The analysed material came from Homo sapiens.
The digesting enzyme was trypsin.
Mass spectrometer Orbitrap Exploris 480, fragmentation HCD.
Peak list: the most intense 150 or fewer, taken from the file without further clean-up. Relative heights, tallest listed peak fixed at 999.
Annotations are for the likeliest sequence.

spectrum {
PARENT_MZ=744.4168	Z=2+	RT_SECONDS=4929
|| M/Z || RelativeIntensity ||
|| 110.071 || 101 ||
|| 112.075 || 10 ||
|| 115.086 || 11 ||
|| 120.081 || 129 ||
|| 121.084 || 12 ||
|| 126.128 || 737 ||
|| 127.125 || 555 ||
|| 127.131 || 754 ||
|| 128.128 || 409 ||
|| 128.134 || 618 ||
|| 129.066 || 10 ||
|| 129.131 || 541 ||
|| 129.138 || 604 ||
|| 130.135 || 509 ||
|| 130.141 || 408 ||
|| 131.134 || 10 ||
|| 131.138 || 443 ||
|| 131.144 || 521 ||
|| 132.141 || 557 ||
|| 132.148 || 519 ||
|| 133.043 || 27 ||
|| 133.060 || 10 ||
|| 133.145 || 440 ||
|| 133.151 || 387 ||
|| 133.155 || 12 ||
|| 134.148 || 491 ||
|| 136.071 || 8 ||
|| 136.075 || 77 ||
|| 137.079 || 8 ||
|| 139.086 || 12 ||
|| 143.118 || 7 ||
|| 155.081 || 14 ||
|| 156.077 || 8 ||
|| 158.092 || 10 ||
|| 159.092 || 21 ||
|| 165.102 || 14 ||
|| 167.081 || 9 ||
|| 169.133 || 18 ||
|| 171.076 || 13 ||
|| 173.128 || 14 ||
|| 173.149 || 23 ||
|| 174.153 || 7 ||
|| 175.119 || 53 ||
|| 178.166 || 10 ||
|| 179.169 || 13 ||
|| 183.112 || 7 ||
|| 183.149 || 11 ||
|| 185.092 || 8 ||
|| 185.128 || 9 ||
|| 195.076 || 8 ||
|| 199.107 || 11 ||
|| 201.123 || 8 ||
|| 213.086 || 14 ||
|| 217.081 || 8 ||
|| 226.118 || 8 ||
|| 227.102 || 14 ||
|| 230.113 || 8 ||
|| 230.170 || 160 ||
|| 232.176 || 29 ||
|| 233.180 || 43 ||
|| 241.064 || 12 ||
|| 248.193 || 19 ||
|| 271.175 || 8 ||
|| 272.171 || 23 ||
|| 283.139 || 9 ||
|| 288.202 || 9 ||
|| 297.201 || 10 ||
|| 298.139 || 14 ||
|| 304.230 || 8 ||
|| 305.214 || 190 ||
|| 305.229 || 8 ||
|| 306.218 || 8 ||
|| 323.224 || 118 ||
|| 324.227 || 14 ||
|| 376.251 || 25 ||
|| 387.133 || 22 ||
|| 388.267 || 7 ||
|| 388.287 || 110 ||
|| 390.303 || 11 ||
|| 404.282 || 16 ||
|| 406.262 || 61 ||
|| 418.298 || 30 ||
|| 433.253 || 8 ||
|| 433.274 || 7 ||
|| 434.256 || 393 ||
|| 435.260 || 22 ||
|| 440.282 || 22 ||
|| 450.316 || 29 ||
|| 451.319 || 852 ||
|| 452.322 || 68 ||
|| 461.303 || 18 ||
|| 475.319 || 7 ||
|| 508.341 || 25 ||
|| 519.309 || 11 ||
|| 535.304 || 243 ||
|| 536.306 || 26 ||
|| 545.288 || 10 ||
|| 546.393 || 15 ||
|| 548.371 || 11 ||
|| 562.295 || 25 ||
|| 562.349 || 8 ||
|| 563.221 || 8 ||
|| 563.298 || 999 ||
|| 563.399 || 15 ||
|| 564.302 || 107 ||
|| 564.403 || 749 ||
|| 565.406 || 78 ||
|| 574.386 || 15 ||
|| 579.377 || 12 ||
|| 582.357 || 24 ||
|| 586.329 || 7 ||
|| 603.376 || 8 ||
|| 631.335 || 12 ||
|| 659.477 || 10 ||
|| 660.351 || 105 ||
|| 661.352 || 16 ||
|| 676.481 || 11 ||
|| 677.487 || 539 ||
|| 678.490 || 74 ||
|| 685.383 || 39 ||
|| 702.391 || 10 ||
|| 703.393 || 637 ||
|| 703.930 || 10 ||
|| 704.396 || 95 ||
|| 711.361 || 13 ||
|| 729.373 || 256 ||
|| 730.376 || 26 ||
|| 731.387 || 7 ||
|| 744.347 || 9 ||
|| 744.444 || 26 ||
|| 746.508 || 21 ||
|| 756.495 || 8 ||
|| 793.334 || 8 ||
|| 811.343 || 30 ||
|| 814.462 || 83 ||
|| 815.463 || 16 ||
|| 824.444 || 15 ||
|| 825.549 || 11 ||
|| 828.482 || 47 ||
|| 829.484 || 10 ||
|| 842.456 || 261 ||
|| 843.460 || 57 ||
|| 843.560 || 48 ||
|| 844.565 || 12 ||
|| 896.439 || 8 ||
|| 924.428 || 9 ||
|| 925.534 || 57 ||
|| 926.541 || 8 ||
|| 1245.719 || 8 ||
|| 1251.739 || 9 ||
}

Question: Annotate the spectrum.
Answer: 126.13 is reporter ion, 127.13 is reporter ion, 127.13 is reporter ion, 128.13 is reporter ion, 128.13 is reporter ion, 129.13 is reporter ion, 129.14 is reporter ion, 130.14 is reporter ion, 130.14 is reporter ion, 131.13 is reporter ion, 131.14 is reporter ion, 131.14 is reporter ion, 132.14 is reporter ion, 132.15 is reporter ion, 133.15 is reporter ion, 133.15 is reporter ion, 133.16 is reporter ion, 134.15 is reporter ion, 199.11 is int EP-CO, 227.10 is int EP, 305.21 is intact tag, 306.22 is intact tag M+1, 406.26 is a1, 434.26 is b1, 435.26 is b1 M+1, 451.32 is y1, 452.32 is y1 M+1, 535.30 is a2, 536.31 is a2 M+1, 545.29 is b2-H2O, 546.39 is y2-H2O, 563.30 is b2, 564.30 is b2 M+1, 564.40 is y2, 565.41 is y2 M+1, 659.48 is y3-H2O, 660.35 is b3, 661.35 is b3 M+1, 677.49 is y3, 678.49 is y3 M+1, 793.33 is b4-H2O, 811.34 is b4, 828.48 is y4, 829.48 is y4 M+1, 896.44 is a5, 924.43 is b5, 925.53 is y5, 926.54 is y5 M+1

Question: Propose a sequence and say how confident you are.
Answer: {"(+304.21)-EEPC(+47.98)LLK(+304.21)": 0.90}

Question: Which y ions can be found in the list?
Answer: y1, y2, y3, y4 and y5.